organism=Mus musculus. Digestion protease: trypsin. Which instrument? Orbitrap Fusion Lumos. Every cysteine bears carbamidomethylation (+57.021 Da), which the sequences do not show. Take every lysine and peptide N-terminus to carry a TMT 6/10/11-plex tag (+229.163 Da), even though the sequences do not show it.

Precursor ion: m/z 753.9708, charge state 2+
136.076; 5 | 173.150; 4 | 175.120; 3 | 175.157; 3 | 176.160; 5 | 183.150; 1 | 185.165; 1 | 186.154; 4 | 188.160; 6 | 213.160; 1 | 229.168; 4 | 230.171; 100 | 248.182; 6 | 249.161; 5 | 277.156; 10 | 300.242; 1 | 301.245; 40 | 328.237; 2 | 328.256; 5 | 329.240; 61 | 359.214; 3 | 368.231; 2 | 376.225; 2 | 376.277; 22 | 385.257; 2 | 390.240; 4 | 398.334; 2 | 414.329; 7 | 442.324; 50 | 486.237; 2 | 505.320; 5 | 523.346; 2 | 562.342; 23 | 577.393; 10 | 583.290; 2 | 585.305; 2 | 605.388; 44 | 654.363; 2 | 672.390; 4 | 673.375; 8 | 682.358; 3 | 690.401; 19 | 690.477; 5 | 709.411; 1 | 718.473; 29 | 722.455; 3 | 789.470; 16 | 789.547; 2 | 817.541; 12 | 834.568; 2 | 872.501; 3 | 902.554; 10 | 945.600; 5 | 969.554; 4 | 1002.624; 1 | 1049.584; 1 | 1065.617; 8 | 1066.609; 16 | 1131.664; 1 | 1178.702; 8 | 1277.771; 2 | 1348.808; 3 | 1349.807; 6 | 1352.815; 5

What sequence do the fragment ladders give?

The precursor ion at m/z 753.9708 carries charge 2+, so its neutral mass is 1505.927 Da.

The y ladder begins at 19.018 (water plus a proton) and is read from the C-terminus:
y1 376.277: +357.259 = K(+229.16)
y2 505.320: +129.043 = E
y3 562.342: +57.022 = G
y4 690.401: +128.059 = Q
y5 789.470: +99.069 = V
y6 902.554: +113.084 = L/I
y7 1065.617: +163.063 = Y
y8 1178.702: +113.085 = L/I
Going from the last y ion to the whole peptide (MH+): 328.23 = V with the terminal +229.16

Take a proton (1.007) as the start and read the b series from the N-terminus:
b1 329.240: +328.233 = V with the terminal +229.16
b2 442.324: +113.084 = L/I
b3 605.388: +163.064 = Y
b4 718.473: +113.085 = L/I
b5 817.541: +99.068 = V
b6 945.600: +128.059 = Q
b7 1002.624: +57.024 = G
b8 1131.664: +129.040 = E
Last b ion to whole peptide (MH+, less water): 357.26 = K(+229.16)

Matched peptide: VLYLVQGEK. Calculated mass: 1505.922 Da. The ladders do not distinguish L from I.

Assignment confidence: very strong
Ion assignments: Y immonium 136.08, LV-CO internal 185.17, LV internal 213.16, intact tag 230.17, LY-CO internal 249.16, LY internal 277.16, a1+ 301.25, b1+ 329.24, YLV internal 376.23, y1+ 376.28, LYL internal 390.24, a2+ 414.33, b2+ 442.32, y2+ 505.32, y3+ 562.34, a3+ 577.39, b3+ 605.39, y4-H2O+ 672.39, y4-NH3+ 673.38, y4+ 690.40, a4+ 690.48, b4+ 718.47, y5+ 789.47, a5+ 789.55, b5+ 817.54, y6+ 902.55, b6+ 945.60, b7+ 1002.62, y7+ 1065.62, b8+ 1131.66, y8+ 1178.70